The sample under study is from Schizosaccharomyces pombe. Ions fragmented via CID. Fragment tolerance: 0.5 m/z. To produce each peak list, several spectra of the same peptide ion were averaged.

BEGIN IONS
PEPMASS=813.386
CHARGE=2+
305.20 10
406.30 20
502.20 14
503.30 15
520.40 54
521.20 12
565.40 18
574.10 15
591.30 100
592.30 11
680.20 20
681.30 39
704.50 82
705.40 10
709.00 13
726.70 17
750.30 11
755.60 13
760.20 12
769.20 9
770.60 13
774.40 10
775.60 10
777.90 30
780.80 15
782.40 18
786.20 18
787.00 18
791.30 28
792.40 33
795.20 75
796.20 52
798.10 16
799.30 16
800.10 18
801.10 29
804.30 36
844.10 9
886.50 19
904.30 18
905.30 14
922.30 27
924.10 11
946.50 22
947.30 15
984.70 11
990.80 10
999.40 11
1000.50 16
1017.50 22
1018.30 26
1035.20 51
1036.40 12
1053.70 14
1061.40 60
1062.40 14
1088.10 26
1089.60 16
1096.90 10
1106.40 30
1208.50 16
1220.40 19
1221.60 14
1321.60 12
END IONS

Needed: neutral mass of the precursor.
Neutral mass: 1624.757 Da; formula: (m/z − 1.00728) × 2.

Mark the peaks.
305.20 → y3
406.30 → y4
520.40 → y5
591.30 → y6
704.50 → y7
946.50 → y9
1061.40 → y10
1208.50 → y11
565.40 → b5
680.20 → b6
922.30 → b8
1035.20 → b9
1106.40 → b10
1220.40 → b11
1321.60 → b12
502.20 → y5-H2O
791.30 → b7-H2O
904.30 → b8-H2O
1017.50 → b9-H2O
1018.30 → b9-NH3
804.30 → parent-H2O(2+)
592.30 → y6 iso1
705.40 → y7 iso1
1062.40 → y10 iso1
1221.60 → b11 iso1

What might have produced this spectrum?
SSENFDELLANTSAK (99%)

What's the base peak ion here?
The peak at m/z 591.30 is the ion y6, which here means the last 6 residues (ANTSAK), charge 1+.